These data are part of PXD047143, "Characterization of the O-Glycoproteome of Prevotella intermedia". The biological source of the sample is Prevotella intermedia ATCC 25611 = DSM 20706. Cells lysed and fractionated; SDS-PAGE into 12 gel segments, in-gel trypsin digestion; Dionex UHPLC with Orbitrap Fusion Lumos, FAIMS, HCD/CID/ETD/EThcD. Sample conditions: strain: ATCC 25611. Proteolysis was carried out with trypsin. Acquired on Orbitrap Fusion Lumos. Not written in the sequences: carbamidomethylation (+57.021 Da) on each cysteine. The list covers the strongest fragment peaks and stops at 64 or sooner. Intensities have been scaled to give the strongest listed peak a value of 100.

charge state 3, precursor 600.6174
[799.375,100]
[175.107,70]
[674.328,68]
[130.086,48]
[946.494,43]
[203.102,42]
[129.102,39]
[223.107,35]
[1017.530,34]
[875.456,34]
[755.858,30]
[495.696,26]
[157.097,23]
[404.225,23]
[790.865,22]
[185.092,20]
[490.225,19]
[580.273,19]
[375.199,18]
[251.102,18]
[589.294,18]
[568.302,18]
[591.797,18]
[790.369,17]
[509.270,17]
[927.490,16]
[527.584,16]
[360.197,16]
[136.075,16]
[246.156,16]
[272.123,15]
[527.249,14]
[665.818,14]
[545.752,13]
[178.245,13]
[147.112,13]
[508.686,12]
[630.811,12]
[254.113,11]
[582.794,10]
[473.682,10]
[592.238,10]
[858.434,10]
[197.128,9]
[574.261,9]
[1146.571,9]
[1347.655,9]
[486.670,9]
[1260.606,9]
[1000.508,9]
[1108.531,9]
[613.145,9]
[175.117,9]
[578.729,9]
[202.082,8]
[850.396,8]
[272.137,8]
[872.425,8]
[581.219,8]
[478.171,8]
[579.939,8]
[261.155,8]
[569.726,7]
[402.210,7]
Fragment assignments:
129.102: y1-H2O
130.086: y1-NH3
136.075: imm. Y
147.112: y1
175.107: a2
185.092: b2-H2O
202.082: int SN
203.102: b2
223.107: int SY-CO
251.102: int SY
261.155: y2
272.123: b3-H2O
375.199: y3
490.225: y4
509.270: y10^2
589.294: y5
630.811: y12^2
665.818: y13-NH3^2
674.328: y13^2
755.858: y14^2
790.369: y15-H2O^2
790.865: y15-NH3^2
799.375: y15^2
858.434: y8-NH3
875.456: y8
946.494: y9
1000.508: y10-NH3
1017.530: y10
1146.571: y11
1260.606: y12
1347.655: y13
Proposed peptide: TTSYSNEAAGTKVDNNK
Est. probability: 99%
Formula: C73H118N22O31; Theoretical neutral mass: 1798.8333 Da; Bond coverage: 13 of 16; Neutral mass: 1798.830 Da; Residues whose order the peaks leave open: G10-K12